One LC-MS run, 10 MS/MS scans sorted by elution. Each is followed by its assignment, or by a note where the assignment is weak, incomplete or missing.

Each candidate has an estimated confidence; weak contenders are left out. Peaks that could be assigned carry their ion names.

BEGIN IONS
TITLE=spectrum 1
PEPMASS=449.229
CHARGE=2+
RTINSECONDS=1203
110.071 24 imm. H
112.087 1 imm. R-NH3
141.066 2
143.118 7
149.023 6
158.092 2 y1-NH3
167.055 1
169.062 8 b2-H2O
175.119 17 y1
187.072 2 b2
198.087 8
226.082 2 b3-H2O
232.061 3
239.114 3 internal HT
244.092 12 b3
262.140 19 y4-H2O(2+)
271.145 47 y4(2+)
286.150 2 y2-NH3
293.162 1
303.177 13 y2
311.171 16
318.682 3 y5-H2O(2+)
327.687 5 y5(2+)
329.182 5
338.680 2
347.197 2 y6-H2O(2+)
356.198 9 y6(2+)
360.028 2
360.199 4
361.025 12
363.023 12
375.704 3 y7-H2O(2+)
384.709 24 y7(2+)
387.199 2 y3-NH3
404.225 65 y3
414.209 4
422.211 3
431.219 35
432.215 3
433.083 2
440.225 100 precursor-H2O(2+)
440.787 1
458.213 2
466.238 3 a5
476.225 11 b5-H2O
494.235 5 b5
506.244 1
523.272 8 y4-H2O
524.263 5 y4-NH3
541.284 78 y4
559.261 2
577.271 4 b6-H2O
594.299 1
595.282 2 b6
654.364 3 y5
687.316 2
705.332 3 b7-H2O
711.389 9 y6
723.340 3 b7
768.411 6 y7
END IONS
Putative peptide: EGGIHTQR
Confidence: 0.99
Formula: C36H60N14O13 | Organism: Homo sapiens | Order not fixed by the main ion series: none

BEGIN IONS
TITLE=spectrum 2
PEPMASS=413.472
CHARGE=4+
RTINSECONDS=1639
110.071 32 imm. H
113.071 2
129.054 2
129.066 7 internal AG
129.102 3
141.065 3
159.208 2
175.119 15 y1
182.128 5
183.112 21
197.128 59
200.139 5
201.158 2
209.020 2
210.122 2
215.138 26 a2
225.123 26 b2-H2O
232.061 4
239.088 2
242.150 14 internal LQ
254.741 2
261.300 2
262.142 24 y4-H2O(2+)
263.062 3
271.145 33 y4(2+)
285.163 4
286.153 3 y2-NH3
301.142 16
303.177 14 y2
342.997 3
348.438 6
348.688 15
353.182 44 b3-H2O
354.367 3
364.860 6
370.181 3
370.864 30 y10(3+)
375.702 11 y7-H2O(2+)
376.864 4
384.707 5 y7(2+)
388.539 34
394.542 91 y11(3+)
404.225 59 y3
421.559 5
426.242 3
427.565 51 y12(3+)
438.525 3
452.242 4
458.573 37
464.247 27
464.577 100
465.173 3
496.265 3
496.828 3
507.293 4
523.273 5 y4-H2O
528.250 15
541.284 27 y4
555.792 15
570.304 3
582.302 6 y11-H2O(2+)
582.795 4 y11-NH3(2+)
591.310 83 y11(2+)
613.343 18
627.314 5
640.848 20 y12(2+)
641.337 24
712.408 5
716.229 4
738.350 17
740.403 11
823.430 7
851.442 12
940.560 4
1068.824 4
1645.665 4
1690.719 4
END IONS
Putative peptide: ELQVAGREGGIHTQR
Confidence: 0.99
Formula: C68H115N25O23 | Organism: Homo sapiens | Order not fixed by the main ion series: E1-Q3, G6-E8, G9-I11

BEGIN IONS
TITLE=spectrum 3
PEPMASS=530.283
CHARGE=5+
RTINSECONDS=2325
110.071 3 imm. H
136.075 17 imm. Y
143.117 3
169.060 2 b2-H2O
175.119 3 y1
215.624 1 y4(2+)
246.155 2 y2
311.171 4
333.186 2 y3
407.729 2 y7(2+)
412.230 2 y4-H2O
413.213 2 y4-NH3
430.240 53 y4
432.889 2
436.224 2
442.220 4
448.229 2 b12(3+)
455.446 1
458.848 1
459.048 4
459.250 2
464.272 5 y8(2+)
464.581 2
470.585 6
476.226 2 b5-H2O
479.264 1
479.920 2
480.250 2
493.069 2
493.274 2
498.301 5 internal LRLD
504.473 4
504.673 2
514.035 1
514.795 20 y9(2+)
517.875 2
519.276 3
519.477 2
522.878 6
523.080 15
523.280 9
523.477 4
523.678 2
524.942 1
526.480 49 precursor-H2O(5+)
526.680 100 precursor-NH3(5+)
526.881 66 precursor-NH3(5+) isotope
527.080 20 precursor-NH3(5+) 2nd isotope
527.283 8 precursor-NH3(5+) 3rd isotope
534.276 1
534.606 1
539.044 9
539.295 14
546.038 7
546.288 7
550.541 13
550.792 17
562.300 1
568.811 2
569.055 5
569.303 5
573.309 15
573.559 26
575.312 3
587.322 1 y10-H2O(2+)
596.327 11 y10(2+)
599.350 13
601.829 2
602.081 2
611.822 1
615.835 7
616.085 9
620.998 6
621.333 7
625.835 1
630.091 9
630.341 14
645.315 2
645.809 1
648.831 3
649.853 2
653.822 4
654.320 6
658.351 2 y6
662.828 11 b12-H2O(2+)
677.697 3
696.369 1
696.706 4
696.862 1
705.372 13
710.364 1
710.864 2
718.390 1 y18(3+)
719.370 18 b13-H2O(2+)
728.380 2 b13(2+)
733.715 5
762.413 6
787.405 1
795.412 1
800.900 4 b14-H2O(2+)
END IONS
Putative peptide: EGGIHTQRRYGSIYTLRLDPSAR with an M+1 precursor
Confidence: 0.90
Formula: C114H184N38O35 | Organism: Homo sapiens | Order not fixed by the main ion series: E1-H5, T6-S12, L18-D19

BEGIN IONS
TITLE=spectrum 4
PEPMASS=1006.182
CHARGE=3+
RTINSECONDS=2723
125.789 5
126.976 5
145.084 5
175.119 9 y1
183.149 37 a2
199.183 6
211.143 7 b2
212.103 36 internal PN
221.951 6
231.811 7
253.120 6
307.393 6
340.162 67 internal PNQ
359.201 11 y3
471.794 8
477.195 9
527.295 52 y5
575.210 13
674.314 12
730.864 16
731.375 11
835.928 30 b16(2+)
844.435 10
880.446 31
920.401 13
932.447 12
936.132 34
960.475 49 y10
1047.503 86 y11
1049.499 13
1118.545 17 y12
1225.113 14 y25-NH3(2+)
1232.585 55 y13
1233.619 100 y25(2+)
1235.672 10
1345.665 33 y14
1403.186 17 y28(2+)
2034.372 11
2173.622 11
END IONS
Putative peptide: PIPNQPPTAAHTANFLLNASGSTSTPAPSR with an M+1 precursor
Confidence: 0.90
Formula: C131H207N39O43 | Organism: Homo sapiens | Order not fixed by the main ion series: P1-I2, P3-Q5, P6-L16, G21-T25, P26-A27, P28-S29

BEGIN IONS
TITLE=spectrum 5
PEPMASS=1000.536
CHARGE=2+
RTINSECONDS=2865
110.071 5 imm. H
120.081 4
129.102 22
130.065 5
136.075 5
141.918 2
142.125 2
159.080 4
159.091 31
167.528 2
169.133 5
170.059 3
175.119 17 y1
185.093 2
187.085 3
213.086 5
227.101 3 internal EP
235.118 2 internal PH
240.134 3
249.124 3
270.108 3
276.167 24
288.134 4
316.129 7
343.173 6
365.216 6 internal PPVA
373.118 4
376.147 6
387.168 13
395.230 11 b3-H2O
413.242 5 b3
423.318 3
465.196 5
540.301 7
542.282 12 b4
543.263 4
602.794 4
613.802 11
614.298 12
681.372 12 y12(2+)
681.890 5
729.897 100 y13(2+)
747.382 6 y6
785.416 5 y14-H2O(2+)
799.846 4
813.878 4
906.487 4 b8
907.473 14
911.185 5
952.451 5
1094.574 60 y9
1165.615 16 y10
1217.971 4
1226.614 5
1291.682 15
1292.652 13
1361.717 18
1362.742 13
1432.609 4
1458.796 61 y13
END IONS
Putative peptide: [Acetyl]-IKEEPPVAPHLMEQLAR
Confidence: 0.90
Formula: C89H146N24O26S | Organism: Homo sapiens | Order not fixed by the main ion series: I1-E3, P6-V7, P9-L11, M12-A16

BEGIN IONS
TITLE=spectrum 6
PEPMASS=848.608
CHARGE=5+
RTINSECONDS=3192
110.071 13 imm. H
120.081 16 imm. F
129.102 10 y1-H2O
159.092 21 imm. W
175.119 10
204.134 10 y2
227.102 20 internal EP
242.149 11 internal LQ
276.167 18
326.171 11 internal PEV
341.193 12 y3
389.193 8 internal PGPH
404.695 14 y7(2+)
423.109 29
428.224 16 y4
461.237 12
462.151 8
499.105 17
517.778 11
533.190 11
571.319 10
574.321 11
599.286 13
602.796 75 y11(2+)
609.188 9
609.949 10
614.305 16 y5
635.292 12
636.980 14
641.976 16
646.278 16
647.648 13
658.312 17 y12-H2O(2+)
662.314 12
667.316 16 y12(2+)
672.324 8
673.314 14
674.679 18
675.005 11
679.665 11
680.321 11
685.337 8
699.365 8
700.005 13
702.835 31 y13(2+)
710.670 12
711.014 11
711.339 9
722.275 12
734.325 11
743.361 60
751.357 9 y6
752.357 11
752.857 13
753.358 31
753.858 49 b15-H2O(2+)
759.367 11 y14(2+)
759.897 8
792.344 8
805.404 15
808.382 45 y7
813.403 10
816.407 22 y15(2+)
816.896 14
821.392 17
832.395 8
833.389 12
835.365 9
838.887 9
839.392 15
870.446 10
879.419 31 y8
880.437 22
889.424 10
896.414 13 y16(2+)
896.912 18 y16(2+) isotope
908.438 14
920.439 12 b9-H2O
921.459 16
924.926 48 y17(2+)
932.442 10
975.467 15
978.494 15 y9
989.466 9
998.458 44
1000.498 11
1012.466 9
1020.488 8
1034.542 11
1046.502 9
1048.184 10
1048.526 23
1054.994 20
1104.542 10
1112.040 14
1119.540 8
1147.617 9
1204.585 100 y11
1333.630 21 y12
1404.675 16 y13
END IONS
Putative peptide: SGHC[Carbamidomethyl]AALLQTPGPHPGHQ[Deamidated]LLLFGGC[Carbamidomethyl]NLAEPEVAGHWSHGK
Confidence: 0.40
Close rivals: SGHC[Carbamidomethyl]AALLQTPGPHPGHQLLLFGGC[Carbamidomethyl]NLAEPEVAGHWSHGK with an M+1 precursor (confidence 0.30); SGHC[Carbamidomethyl]AALLQTPGPHPGHQLLLFGGC[Carbamidomethyl]N[Deamidated]LAEPEVAGHWSHGK (confidence 0.10); SGHC[Carbamidomethyl]AALLQ[Deamidated]TPGPHPGHQLLLFGGC[Carbamidomethyl]NLAEPEVAGHWSHGK (confidence 0.10)
Organism: Homo sapiens

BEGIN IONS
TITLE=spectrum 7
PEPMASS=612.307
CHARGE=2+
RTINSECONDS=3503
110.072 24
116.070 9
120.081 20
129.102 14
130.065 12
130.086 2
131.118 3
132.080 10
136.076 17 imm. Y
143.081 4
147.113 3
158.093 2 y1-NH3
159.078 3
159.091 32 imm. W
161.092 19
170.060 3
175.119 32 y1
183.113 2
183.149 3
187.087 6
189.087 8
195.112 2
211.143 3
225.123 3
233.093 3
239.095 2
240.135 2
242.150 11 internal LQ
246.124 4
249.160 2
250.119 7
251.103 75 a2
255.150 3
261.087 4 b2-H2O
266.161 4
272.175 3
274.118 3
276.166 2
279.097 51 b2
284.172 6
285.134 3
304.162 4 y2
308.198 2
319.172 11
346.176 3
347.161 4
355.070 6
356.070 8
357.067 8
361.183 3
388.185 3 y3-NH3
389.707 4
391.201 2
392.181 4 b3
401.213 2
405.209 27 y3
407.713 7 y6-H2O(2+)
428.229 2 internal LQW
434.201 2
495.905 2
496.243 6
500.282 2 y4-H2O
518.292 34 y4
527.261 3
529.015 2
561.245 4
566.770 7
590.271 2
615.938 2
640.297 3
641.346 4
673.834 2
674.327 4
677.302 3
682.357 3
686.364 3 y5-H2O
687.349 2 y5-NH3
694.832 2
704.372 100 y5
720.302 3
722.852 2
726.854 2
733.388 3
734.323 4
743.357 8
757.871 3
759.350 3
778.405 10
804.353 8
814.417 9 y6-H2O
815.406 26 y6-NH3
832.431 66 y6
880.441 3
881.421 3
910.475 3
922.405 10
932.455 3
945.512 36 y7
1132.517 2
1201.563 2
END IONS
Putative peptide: N[Deamidated]YLQWLTER
Confidence: 0.99
Formula: C56H82N14O17 | Organism: Homo sapiens | Order not fixed by the main ion series: N1-Y2

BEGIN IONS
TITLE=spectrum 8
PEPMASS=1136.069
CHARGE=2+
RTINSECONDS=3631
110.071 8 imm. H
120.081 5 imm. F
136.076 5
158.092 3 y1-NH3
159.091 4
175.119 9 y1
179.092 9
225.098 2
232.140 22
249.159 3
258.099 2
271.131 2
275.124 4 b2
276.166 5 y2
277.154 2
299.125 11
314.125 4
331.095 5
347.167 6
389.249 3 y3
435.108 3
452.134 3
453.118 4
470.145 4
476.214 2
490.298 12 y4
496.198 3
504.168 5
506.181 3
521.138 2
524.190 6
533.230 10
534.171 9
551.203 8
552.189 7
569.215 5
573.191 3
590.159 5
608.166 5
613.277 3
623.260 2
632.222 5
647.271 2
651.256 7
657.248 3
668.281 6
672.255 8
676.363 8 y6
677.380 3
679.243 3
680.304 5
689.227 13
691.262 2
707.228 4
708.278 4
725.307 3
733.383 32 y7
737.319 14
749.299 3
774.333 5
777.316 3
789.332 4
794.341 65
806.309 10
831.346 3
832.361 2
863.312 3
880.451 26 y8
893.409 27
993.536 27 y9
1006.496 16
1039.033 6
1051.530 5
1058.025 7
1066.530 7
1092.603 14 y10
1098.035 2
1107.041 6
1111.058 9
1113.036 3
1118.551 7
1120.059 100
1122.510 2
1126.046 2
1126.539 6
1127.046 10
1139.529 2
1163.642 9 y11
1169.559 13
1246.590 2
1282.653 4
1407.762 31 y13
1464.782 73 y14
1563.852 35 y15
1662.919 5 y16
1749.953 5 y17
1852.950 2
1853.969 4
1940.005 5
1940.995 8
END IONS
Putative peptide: HHSC[Carbamidomethyl]SVVGPFAVLFGGETLTR
Confidence: 0.99
Formula: C101H155N29O29S | Organism: Homo sapiens | Order not fixed by the main ion series: S3-C4, P9-F10, G16-E17

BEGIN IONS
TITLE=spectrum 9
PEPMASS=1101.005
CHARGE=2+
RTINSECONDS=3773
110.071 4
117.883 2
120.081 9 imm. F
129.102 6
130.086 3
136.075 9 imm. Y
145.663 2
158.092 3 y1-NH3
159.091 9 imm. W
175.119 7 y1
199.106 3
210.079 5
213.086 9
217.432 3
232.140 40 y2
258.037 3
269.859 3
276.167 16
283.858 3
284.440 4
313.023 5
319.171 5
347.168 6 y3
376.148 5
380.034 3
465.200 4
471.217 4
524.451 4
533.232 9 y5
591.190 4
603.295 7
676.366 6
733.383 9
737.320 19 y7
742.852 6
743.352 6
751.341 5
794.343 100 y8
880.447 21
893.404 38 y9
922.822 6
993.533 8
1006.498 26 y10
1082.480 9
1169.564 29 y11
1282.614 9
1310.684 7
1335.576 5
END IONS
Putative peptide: TC[Carbamidomethyl]LWN[Deamidated]DQLYLVGGFGEDGR
Confidence: 0.55
Close rivals: TC[Carbamidomethyl]LWNDQ[Deamidated]LYLVGGFGEDGR (confidence 0.30); TC[Carbamidomethyl]LWNDQLYLVGGFGEDGR with an M+1 precursor (confidence 0.10)
Organism: Homo sapiens

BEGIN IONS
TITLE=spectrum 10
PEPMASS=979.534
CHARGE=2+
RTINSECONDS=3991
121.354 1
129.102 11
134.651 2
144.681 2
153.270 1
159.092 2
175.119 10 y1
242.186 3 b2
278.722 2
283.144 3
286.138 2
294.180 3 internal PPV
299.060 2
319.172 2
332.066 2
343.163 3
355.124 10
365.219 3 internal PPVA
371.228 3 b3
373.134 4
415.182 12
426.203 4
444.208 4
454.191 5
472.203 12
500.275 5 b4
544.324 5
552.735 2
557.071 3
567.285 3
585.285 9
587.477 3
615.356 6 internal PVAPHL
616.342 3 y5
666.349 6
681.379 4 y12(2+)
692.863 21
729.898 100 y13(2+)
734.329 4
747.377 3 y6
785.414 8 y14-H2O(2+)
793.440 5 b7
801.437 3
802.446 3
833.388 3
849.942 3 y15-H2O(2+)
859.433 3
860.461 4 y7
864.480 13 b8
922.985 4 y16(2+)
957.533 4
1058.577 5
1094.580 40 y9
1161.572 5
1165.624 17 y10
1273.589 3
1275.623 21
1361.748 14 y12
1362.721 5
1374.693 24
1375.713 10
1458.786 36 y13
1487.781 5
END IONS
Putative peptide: IKEEPPVAPHLMEQLAR
Confidence: 0.99
Formula: C87H144N24O25S | Organism: Homo sapiens | Order not fixed by the main ion series: P6-V7, P9-H10, E13-A16

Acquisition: In terms of species, the sample is from Homo sapiens. The proteins were cleaved with trypsin. Peptide fragmentation: HCD.